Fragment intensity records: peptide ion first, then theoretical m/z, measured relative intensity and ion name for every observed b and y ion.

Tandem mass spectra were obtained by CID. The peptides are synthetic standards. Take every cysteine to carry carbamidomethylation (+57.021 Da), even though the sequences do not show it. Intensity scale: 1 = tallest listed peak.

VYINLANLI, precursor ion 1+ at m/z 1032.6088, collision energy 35
901.514[1.000] [b8], 788.430[0.350] [b7], 770.477[0.100] [y7]
674.387[0.240] [b6], 657.393[0.180] [y6], 603.350[0.100] [b5]
543.350[0.040] [y5], 490.266[0.040] [b4]

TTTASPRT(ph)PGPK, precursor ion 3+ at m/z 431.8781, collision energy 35
596.790[0.050] [y11^2], 546.266[1.000] [y10^2], 497.224[0.020] [b9^2]
495.742[0.070] [y9^2], 460.223[0.020] [y8^2], 448.697[0.020] [b8^2]
416.707[0.030] [y7^2], 398.240[0.130] [y4], 358.190[0.020] [b7^2]
290.131[0.010] [y5^2], 203.103[0.100] [b2]

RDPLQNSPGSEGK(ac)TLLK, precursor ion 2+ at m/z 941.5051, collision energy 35
1735.897[0.180] [b16], 1725.902[0.020] [y16], 1622.813[0.280] [b15]
1610.875[0.680] [y15], 1509.729[0.140] [b14], 1408.682[0.320] [b13]
1400.738[0.040] [y13], 1272.679[0.140] [y12], 1238.576[0.150] [b12]
1181.555[0.610] [b11], 1158.636[0.200] [y11], 1071.604[0.540] [y10]
1052.512[0.110] [b10], 974.552[0.060] [y9], 965.480[0.110] [b9]
917.530[0.130] [y8], 908.458[0.090] [b8], 868.452[0.470] [b16^2]
863.455[0.010] [y16^2], 830.498[0.070] [y7], 811.910[0.700] [b15^2]
811.406[1.000] [b7], 805.941[0.040] [y15^2], 757.415[0.020] [y14^2]
755.368[0.280] [b14^2], 724.374[0.530] [b6], 704.844[0.080] [b13^2]
701.456[0.440] [y6], 700.873[0.050] [y13^2], 644.434[0.050] [y5]
636.843[0.040] [y12^2], 610.331[0.330] [b5], 579.822[0.020] [y11^2]
536.306[0.010] [y10^2], 483.244[0.060] [b9^2], 482.272[0.200] [b4]
474.329[0.180] [y4], 454.733[0.040] [b8^2], 373.281[0.110] [y3]
272.135[0.210] [b2]

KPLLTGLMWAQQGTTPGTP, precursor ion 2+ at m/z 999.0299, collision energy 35
1626.867[0.600] [b15], 1545.737[0.020] [y15], 1525.820[0.100] [b14]
1444.689[0.030] [y14], 1424.772[0.040] [b13], 1367.750[0.120] [b12]
1274.583[0.040] [y12], 1239.692[0.110] [b11], 1143.543[0.050] [y11]
1111.633[0.120] [b10], 1040.596[0.110] [b9], 957.464[0.100] [y10]
941.498[1.000] [b18^2], 890.974[0.080] [b17^2], 886.427[0.120] [y9]
862.464[0.020] [b16^2], 854.517[0.130] [b8], 813.937[0.090] [b15^2]
763.413[0.020] [b14^2], 758.368[0.050] [y8], 723.476[0.070] [b7]
712.890[0.010] [b13^2], 684.379[0.020] [b12^2], 630.309[0.020] [y7]
610.392[0.020] [b6], 553.371[0.030] [b5], 472.240[0.060] [y5]
452.323[0.030] [b4], 371.193[0.200] [y4], 339.239[0.010] [b3]

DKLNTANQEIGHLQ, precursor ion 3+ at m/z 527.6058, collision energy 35
1014.485[0.090] [b9], 938.469[0.080] [y8], 885.442[0.040] [b8]
824.426[0.090] [y7], 757.384[0.120] [b7], 717.870[0.580] [b13^2]
696.367[0.480] [y6], 669.344[0.100] [y12^2], 661.328[0.180] [b12^2]
643.341[0.400] [b6], 612.802[0.120] [y11^2], 592.799[0.020] [b11^2]
572.304[0.150] [b5], 567.325[0.840] [y5], 564.288[0.350] [b10^2]
555.781[0.810] [y10^2], 507.746[0.590] [b9^2], 505.257[0.210] [y9^2]
471.256[0.250] [b4], 469.738[0.860] [y8^2], 454.241[1.000] [y4]
443.225[0.420] [b8^2], 412.717[0.280] [y7^2], 397.219[0.060] [y3]
379.196[0.100] [b7^2], 357.213[0.060] [b3], 348.687[0.020] [y6^2]
322.174[0.120] [b6^2], 286.656[0.010] [b5^2], 284.166[0.160] [y5^2]
260.160[0.050] [y2], 244.129[0.100] [b2], 227.624[0.070] [y4^2]
199.113[0.010] [y3^2]

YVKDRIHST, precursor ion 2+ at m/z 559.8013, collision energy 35
912.505[0.116] [b7], 856.464[0.391] [y7], 775.446[0.159] [b6]
728.369[0.217] [y6], 662.362[0.058] [b5], 613.342[0.203] [y5]
506.261[0.391] [b4], 500.272[0.638] [b8^2], 478.270[0.145] [y8^2]
457.241[1.000] [y4], 428.735[0.652] [y7^2], 391.234[0.014] [b3]
388.227[0.029] [b6^2], 344.156[0.072] [y3], 263.139[0.101] [b2]
207.098[0.043] [y2]